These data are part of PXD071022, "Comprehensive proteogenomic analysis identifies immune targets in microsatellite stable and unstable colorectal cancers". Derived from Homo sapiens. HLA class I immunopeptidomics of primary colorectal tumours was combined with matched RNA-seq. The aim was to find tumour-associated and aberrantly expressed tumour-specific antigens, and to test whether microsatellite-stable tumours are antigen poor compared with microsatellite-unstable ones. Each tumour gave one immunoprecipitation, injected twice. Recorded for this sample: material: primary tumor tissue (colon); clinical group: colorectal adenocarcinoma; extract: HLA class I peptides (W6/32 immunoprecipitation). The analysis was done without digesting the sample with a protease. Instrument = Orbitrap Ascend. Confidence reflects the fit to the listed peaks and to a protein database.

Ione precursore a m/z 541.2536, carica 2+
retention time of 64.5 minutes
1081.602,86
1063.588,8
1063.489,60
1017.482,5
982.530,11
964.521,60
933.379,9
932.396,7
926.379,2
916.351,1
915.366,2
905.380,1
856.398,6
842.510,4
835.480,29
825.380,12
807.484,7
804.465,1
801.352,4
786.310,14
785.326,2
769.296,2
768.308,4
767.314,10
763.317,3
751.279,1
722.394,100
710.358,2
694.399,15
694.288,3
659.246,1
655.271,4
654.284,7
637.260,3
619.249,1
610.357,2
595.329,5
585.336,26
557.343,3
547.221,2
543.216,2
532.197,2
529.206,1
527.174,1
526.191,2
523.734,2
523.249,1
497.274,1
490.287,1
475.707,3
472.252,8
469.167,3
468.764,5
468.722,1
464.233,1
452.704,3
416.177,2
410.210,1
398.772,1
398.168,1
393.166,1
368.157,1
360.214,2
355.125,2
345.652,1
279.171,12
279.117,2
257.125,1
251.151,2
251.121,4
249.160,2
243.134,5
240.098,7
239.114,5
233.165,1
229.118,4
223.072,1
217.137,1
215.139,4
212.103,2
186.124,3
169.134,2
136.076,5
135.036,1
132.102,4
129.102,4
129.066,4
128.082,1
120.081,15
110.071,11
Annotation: 132.102 (y1 +I), 279.171 (y2 +F), 410.210 (y3 +M), 595.329 (y5 +GK), 710.358 (y6 +D), 825.380 (y7 +D), 257.125 (b2 +QQ), 475.707 (b8^2+), 239.114 (b2-H2O), 240.098 (b2-NH3), 355.125 (b3-NH3), 469.167 (b4-H2O), 526.191 (b5-H2O), 527.174 (b5-NH3), 654.284 (b6-H2O), 655.271 (b6-NH3), 785.326 (b7-H2O), 786.310 (b7-NH3), 393.166 (b7-H2O^2+), 932.396 (b8-H2O), 933.379 (b8-NH3), 120.081 (Imm-F)
Best match: QQDDGKMFI
P(correct): 0.99
Explained intensity: 18% | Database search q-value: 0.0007 | From protein: Heterogeneous nuclear ribonucleoprotein D-like (HNRNPDL, O14979) | Residues: 144-152 | Taxon: Homo sapiens | Order taken from the database: G5-K6